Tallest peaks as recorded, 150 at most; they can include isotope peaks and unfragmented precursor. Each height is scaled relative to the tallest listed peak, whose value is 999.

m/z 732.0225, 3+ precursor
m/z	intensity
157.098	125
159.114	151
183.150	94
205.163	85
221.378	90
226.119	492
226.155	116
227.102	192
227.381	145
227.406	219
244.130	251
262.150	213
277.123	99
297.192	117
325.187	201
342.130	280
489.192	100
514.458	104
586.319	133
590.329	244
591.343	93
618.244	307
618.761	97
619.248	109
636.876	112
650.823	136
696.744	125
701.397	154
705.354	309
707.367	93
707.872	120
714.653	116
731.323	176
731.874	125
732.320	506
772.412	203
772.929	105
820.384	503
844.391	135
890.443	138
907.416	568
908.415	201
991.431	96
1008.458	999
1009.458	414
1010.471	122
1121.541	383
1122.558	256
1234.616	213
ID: GVSVPEDFEIITSDDSQISR (99%)
Modifications: none
Chemical formula: C93H148N24O37
Calculated mass: 2193.0437 Da
Mass error: +0.9 ppm
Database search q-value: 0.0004
Protein match: Catabolite control protein A (ccpA, A0A0H2ZQ65)
Position in protein: 263-282
Taxon: Streptococcus pneumoniae
Order taken from the database: G1-V2, V4-E9, S16-I18, S19-R20
Peaks accounted for: y2 = 262.150, y5 = 590.329, y6 = 705.354, y7 = 820.384, y8 = 907.416, y9 = 1008.458, y10 = 1121.541, y11 = 1234.616, b2 = 157.098, b3 = 244.130, y9-NH3 = 991.431, b3-H2O = 226.119, b4-H2O = 325.187, PE internal = 227.102, PED internal = 342.130, PEDFE internal = 618.244, PEDFEI internal = 731.323, PEDFE internal M+1 = 619.248, y8 M+1 = 908.415, y9 M+1 = 1009.458

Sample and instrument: Sample species: Streptococcus pneumoniae D39. Sample details: strain: D39; material: cell lysate; medium: C+Y medium; time: exponential phase (OD600 0.2); extract: GFP-Trap pull-down. Enzymatic digestion was performed using trypsin. Source instrument: Orbitrap Exploris 480.